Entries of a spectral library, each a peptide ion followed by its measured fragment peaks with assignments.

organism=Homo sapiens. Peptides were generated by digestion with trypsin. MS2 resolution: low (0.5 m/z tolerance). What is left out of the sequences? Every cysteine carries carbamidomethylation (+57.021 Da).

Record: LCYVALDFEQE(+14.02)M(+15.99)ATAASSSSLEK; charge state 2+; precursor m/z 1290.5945
508.11,207 = a4
551.26,223
650.57,268
701.71,243
720.17,224 = b6 or y7-NH3
737.38,711 = y7
808.40,679 = y8
809.42,391 = y8 isotope
834.22,230
835.44,281 = b7
879.32,999 = y9
892.56,200
962.51,306
980.59,307 = y10
981.34,207
982.20,273 = b8
998.11,203
1051.40,438 = y11
1052.51,213 = y11 isotope
1088.25,277
1094.44,404
1110.75,232
1112.48,177
1149.46,214
1189.52,220
1198.36,250 = y12
1199.46,307
1219.61,358
1239.24,434 = b10
1243.35,349
1272.76,545
1273.49,518
1275.04,206
1299.20,182
1323.85,221
1328.64,271
1341.14,232
1341.74,291 = y13
1383.48,390
1469.66,856 = y14
1470.54,423 = y14 isotope
1598.64,759 = y15
1599.65,283 = y15 isotope
1601.61,494
1658.94,203
1683.65,184 = b14-H2O
1684.92,203
1701.65,398 = b14
1702.78,223 = b14 isotope
1728.68,209 = y16-NH3
1745.53,713 = y16
1755.57,466
1772.53,235 = b15
1773.54,454
1797.82,294
1825.74,203 = b16-H2O
1844.17,563
1844.86,179
1860.77,835 = y17
1861.70,248 = y17 isotope
1912.43,240
1930.57,359 = b17
1974.55,448
1982.71,178
How sure: good, 90%